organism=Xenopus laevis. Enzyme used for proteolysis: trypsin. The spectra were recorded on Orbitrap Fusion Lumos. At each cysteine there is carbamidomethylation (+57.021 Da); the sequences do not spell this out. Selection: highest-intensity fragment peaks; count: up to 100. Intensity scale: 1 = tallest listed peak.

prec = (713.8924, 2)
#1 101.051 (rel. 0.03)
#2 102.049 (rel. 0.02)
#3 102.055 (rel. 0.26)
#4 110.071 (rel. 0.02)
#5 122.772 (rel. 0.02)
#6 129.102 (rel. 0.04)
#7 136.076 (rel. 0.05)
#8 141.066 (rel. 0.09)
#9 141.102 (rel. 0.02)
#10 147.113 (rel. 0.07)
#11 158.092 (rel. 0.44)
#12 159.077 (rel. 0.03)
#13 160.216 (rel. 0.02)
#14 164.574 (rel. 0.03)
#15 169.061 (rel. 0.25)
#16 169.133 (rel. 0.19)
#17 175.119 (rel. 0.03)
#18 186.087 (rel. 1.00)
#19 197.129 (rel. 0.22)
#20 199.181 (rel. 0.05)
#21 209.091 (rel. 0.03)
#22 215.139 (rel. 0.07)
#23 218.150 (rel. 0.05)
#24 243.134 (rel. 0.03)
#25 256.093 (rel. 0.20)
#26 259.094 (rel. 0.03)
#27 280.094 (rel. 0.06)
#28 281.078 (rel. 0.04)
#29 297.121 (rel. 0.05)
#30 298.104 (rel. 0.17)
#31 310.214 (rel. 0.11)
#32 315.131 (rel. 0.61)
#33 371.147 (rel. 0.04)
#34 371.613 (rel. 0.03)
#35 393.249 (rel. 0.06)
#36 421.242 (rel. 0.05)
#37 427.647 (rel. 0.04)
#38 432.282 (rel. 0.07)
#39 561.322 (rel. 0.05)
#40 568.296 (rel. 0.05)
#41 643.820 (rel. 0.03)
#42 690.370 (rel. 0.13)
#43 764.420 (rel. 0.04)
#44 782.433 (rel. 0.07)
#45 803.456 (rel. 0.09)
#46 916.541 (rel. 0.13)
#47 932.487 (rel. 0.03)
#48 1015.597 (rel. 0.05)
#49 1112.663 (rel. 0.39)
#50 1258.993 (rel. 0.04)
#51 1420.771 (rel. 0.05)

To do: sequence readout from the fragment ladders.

Precursor m/z 713.8924, charge 2+, neutral mass 1425.770 Da.

y ladder, starting at 19.018 for water plus a proton, read from the C-terminus:
y1 147.113: +128.095 = K
y2 218.150: +71.037 = A
y4 432.282: +214.132 = a gap that fits L/I + T (order open)
y5 561.322: +129.040 = E
y6 690.370: +129.048 = E
y7 803.456: +113.086 = L/I
y8 916.541: +113.085 = L/I
y9 1015.597: +99.056 = V
y10 1112.663: +97.066 = P
Gap between the last y ion and the whole peptide (MH+): 314.11 = a gap, left open

With a proton (1.007) as the starting point, the b ladder from the N-terminus reads:
b2 186.087: +185.080 = a gap that fits A + N, or G + Q (order open)
b3 315.131: +129.044 = E

The steps fix [gap 185.080]EPVLLEE[gap 214.132]AK, where a mass stands for residues that they leave open. L = Leu or Ile.

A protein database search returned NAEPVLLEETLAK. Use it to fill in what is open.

185.080 Da is NA, whose residues add up to 185.080.
214.132 Da is TL, whose residues add up to 214.132.
Its calculated mass is 1425.772 Da, and the precursor gives 1425.770.

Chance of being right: 99%
Identified fragments: 102.055 is immonium E, 129.102 is y1-H2O, 147.113 is y1, 158.092 is a2, 169.061 is b2-NH3, 169.133 is int(PV-CO), 186.087 is b2, 197.129 is int(PV), 215.139 is int(TL), 218.150 is y2, 243.134 is int(LE), 259.094 is int(EE), 297.121 is b3-H2O, 298.104 is b3-NH3, 310.214 is int(PVL), 315.131 is b3, 432.282 is y4, 561.322 is y5, 690.370 is y6, 803.456 is y7, 916.541 is y8, 1015.597 is y9, 1112.663 is y10